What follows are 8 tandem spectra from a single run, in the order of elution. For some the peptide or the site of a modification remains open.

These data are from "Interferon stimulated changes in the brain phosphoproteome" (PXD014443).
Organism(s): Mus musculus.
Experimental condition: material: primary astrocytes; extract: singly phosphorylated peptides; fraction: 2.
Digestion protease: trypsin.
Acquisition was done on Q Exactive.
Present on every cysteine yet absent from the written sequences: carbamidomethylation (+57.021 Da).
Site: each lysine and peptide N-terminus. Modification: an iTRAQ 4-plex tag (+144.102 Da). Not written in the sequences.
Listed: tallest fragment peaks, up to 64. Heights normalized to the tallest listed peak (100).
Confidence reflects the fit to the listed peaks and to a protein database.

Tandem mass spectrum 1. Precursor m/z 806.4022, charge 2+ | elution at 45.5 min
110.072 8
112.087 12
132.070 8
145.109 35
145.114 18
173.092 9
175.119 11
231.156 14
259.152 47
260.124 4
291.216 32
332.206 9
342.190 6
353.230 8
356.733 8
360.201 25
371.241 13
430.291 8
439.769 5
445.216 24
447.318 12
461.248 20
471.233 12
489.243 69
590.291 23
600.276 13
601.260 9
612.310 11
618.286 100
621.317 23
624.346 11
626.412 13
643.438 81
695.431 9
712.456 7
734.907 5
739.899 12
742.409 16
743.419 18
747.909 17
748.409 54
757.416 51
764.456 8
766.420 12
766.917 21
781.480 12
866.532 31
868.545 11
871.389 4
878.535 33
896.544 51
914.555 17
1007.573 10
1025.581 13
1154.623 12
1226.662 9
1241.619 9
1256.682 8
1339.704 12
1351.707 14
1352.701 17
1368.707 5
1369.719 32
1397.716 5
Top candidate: NTEEPSS[Phospho]PVRK, confident, 98%
Theoretical neutral mass: 1610.7909 Da | Mass error: -0.6 ppm | Explained intensity: 57%
Labelled peaks: imm. R-NH3 = 112.09, intact tag = 145.11, a1 = 231.16, b1 = 259.15, y1 = 291.22, a2 = 332.21, b2-H2O = 342.19, internal PVR = 353.23, y5-H3PO4(2+) = 356.73, b2 = 360.20, y2-NH3 = 430.29, y2 = 447.32, a3 = 461.25, b3-H2O = 471.23, b3 = 489.24, a4 = 590.29, b4-H2O = 600.28, b4-NH3 = 601.26, b10-H3PO4(2+) = 612.31, b4 = 618.29, y4-NH3 = 626.41, y4 = 643.44, y5-H3PO4 = 712.46, parent-H3PO4(2+) = 757.42, b7-H3PO4 = 871.39, y7-H3PO4 = 896.54, y8-H3PO4 = 1025.58, y9-H3PO4 = 1154.62

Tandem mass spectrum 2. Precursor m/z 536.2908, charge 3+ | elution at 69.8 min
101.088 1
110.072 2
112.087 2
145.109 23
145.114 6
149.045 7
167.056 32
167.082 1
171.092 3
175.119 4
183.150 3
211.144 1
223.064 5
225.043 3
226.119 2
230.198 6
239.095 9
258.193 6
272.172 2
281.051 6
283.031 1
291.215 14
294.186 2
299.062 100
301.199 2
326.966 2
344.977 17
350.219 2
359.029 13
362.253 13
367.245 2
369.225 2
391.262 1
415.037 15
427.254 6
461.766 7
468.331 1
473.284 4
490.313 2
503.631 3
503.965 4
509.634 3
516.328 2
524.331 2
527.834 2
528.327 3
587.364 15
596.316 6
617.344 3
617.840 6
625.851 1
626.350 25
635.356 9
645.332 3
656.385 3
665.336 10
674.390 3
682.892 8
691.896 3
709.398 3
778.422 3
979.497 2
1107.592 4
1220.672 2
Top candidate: LPLRNDS[Phospho]PQAK, confident, 99%
Theoretical neutral mass: 1605.8483 Da | Mass error: +1.4 ppm | Explained intensity: 32% | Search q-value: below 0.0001
Labelled peaks: imm. R-NH3 = 112.09, intact tag = 145.11, a1 = 230.20, b1 = 258.19, y1 = 291.22, y4(2+) = 294.19, y2 = 362.25, internal PLR = 367.25, b6(2+) = 427.25, b7-H3PO4(2+) = 461.77, b3 = 468.33, y3-NH3 = 473.28, y3 = 490.31, parent-H3PO4(3+) = 503.63, parent-H3PO4(3+) isotope = 503.97, y4 = 587.36, internal PLRND = 596.32, y10-H3PO4(2+) = 626.35, y5-H3PO4 = 656.39

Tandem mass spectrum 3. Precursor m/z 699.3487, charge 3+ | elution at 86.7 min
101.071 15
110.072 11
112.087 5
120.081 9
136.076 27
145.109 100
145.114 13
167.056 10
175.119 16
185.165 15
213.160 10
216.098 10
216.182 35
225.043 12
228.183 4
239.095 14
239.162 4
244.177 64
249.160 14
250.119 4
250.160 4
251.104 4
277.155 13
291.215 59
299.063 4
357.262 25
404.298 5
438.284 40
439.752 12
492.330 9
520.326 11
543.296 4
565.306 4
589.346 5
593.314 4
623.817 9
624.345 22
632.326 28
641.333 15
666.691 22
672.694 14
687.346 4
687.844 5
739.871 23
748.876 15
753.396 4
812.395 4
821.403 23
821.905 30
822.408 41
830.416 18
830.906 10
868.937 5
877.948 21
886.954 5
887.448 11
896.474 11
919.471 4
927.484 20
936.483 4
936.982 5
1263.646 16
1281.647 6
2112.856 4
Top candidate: VIYS[Phospho]QPSTRSEGEFK, tentative, 60%; VIYSQPSTRS[Phospho]EGEFK, doubtful, 20%; VIYSQPS[Phospho]TRSEGEFK, doubtful, 10%; VIYSQPST[Phospho]RSEGEFK, doubtful, 10%
Labelled peaks under the best match: imm. Q = 101.07, imm. R-NH3 = 112.09, imm. F = 120.08, imm. Y = 136.08, intact tag = 145.11, a1 = 216.18, b1 = 244.18, internal IY-CO = 249.16, internal IY = 277.16, y1 = 291.22, b2 = 357.26, y2 = 438.28, a3 = 492.33, b3 = 520.33, b4-H3PO4 = 589.35, y4 = 624.35, y10-H2O(2+) = 632.33, y10(2+) = 641.33, parent-H3PO4(3+) = 666.69, y12-H3PO4(2+) = 739.87, y5 = 753.40, y13-H3PO4(2+) = 821.40, y13-H3PO4(2+) isotope = 821.91, y6-H2O = 822.41, y14-H3PO4(2+) = 877.95, y10-H2O = 1263.65, y10 = 1281.65

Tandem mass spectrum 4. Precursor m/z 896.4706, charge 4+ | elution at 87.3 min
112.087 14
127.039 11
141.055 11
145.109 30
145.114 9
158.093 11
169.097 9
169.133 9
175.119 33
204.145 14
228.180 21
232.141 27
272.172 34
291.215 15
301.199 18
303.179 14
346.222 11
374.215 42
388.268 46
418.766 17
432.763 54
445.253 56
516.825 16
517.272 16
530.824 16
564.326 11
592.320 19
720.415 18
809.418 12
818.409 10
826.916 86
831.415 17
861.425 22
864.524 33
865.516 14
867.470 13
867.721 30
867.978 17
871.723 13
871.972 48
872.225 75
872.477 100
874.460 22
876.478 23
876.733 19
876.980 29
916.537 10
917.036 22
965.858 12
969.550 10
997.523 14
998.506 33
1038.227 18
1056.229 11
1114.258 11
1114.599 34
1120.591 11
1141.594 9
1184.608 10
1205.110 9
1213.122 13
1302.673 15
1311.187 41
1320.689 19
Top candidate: SAAAFKPVGSTSVKS[Phospho]PSWQRPNQAAPSTGR, fairly confident, 90%
Theoretical neutral mass: 3581.8469 Da | Mass error: +1.8 ppm | Explained intensity: 59%
Labelled peaks: imm. R-NH3 = 112.09, intact tag = 145.11, y1-NH3 = 158.09, internal AP = 169.10, y1 = 175.12, a1 = 204.15, b1 = 232.14, b2 = 303.18, a3 = 346.22, b3 = 374.22, b6(2+) = 432.76, b4 = 445.25, y5 = 517.27, b8(2+) = 530.82, a5 = 564.33, b5 = 592.32, y15-NH3(2+) = 818.41, y15(2+) = 826.92, y16-H3PO4(2+) = 861.43, b6 = 864.52, parent-H3PO4(4+) = 871.97, parent-H3PO4(4+) isotope = 872.23, parent-H3PO4(4+) 2nd isotope = 872.48, b15-H3PO4(2+) = 917.04, y17-H3PO4(2+) = 997.52, y10 = 998.51, y21-H3PO4(2+) = 1184.61, y22-H3PO4(2+) = 1213.12, y24-H3PO4(2+) = 1311.19

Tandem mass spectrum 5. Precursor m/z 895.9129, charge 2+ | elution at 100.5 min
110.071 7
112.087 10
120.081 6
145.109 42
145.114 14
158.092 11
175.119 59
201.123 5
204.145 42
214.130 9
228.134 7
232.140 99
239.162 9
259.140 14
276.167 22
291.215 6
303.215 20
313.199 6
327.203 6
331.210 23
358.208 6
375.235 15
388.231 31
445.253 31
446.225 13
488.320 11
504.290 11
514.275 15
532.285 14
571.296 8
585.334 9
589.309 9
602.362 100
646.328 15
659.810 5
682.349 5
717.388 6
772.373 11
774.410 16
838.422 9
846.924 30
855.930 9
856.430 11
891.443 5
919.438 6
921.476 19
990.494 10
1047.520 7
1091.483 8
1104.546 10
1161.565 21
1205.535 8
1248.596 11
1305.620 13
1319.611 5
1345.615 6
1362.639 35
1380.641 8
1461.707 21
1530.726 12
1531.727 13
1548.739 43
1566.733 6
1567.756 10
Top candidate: SVGGSGGGS[Phospho]FGDNLVTR, confident, 99%
Theoretical neutral mass: 1789.8118 Da | Mass error: -0.3 ppm | Explained intensity: 81% | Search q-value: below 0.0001
Labelled peaks: imm. R-NH3 = 112.09, imm. F = 120.08, intact tag = 145.11, y1-NH3 = 158.09, y1 = 175.12, internal VT = 201.12, a1 = 204.15, internal NL = 228.13, b1 = 232.14, y2-NH3 = 259.14, y2 = 276.17, a2 = 303.22, b2-H2O = 313.20, internal NLV = 327.20, b2 = 331.21, y3-NH3 = 358.21, y3 = 375.24, b3 = 388.23, b4 = 445.25, y4 = 488.32, a5 = 504.29, b5-H2O = 514.28, b5 = 532.29, b6-H2O = 571.30, y5-NH3 = 585.33, b6 = 589.31, y5 = 602.36, b7 = 646.33, y6 = 717.39, b9-H3PO4 = 772.37, y7 = 774.41, parent-H3PO4(2+) = 846.92, b10-H3PO4 = 919.44, y8 = 921.48, y9-H3PO4 = 990.49, y10-H3PO4 = 1047.52, b12-H3PO4 = 1091.48, y11-H3PO4 = 1104.55, y12-H3PO4 = 1161.57, b13-H3PO4 = 1205.54, y13-H3PO4 = 1248.60, y14-H3PO4 = 1305.62, y15-H3PO4 = 1362.64, y16-H3PO4 = 1461.71

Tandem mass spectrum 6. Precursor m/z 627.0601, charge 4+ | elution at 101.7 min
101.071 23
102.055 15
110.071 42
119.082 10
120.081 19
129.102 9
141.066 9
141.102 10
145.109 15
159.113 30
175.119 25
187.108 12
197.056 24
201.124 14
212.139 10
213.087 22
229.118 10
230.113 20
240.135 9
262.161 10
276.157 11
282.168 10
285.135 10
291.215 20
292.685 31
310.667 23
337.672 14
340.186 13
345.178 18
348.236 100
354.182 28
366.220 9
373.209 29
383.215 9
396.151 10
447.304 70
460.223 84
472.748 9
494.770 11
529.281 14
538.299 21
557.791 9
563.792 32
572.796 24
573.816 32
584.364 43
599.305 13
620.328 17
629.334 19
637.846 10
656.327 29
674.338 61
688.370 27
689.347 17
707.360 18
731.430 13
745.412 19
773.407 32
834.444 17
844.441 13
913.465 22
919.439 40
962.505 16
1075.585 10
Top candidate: RSYS[Phospho]SPDITQALQEEEKR, leaning, 75%; RSYSS[Phospho]PDITQALQEEEKR, doubtful, 20%
Labelled peaks under the best match: imm. Q = 101.07, imm. E = 102.06, intact tag = 145.11, y1 = 175.12, b3(2+) = 276.16, b4-H3PO4(2+) = 310.67, b5-H3PO4(2+) = 354.18, b7-H3PO4(2+) = 460.22, y6-H2O(2+) = 472.75, y7(2+) = 538.30, y8(2+) = 573.82, b4-H3PO4 = 620.33, y9-NH3(2+) = 629.33, y9(2+) = 637.85, y10(2+) = 688.37, b5-H3PO4 = 707.36, y5 = 834.44, b7-H3PO4 = 919.44, y6 = 962.51, y7 = 1075.59

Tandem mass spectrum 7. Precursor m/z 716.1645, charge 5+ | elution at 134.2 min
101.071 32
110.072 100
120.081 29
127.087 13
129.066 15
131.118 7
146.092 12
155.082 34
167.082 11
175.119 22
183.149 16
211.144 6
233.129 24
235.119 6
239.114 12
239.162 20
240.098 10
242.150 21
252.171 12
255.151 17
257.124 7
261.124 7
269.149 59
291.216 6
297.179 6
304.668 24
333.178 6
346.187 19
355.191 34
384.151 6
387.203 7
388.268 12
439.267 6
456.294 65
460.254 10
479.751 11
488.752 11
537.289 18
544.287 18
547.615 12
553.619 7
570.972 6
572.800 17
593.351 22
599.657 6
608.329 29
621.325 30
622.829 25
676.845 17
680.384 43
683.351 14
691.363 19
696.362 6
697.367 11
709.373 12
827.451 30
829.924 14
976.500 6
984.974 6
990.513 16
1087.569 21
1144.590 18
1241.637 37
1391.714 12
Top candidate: ASPHATPSTLHFPTS[Phospho]PIIQQPGPYFSHPAIR, fairly confident, 85%; ASPHATPSTLHFPT[Phospho]SPIIQQPGPYFSHPAIR, doubtful, 10%
Theoretical neutral mass: 3575.7837 Da | Mass error: +0.7 ppm | Explained intensity: 81%
Labelled peaks under the best match: imm. Q = 101.07, imm. H = 110.07, imm. F = 120.08, internal PG-CO = 127.09, internal PG = 155.08, y1 = 175.12, internal PI-CO = 183.15, internal PI = 211.14, internal PY-CO = 233.13, internal PH = 235.12, internal IQ = 242.15, internal QQ = 257.12, internal PY = 261.12, b4(2+) = 269.15, y5(2+) = 297.18, b5(2+) = 304.67, b6-H2O(2+) = 346.19, b6(2+) = 355.19, y4-NH3 = 439.27, y4 = 456.29, b9-H2O(2+) = 488.75, b4 = 537.29, y9(2+) = 544.29, y10(2+) = 572.80, y5 = 593.35, b5 = 608.33, y11(2+) = 621.33, b11(2+) = 622.83, y12-NH3(2+) = 676.85, y6 = 680.38, internal PSTLHF = 683.35, b6-H2O = 691.36, b12(2+) = 696.36, b6 = 709.37, y7 = 827.45, b15-H3PO4(2+) = 829.92, b9-H2O = 976.50, y8 = 990.51, y9 = 1087.57, y10 = 1144.59, y11 = 1241.64, b12 = 1391.71

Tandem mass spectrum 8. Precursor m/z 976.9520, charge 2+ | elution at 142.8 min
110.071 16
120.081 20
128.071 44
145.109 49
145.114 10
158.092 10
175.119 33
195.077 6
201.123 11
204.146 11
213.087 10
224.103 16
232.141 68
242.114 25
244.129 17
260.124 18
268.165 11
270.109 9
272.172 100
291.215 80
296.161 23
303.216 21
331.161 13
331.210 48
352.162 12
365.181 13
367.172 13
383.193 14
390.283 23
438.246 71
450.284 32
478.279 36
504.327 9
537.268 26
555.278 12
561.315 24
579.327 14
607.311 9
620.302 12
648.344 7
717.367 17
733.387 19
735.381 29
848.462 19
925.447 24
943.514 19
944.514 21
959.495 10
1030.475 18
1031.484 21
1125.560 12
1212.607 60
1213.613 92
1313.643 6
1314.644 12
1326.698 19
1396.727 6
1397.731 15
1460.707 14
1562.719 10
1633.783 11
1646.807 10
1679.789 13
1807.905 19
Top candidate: SVFTSSLFQM[Oxidation]EPS[Phospho]PR, fairly confident, 95%
Theoretical neutral mass: 1951.8873 Da | Mass error: +1.1 ppm | Explained intensity: 40% | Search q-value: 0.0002
Labelled peaks: imm. F = 120.08, intact tag = 145.11, y1-NH3 = 158.09, y1 = 175.12, a1 = 204.15, b1 = 232.14, y2 = 272.17, a2 = 303.22, b2 = 331.21, y4-H3PO4 = 438.25, a3 = 450.28, b3 = 478.28, b4-H2O = 561.32, b4 = 579.33, b5-H2O = 648.34, b6-H2O = 735.38, b7-H2O = 848.46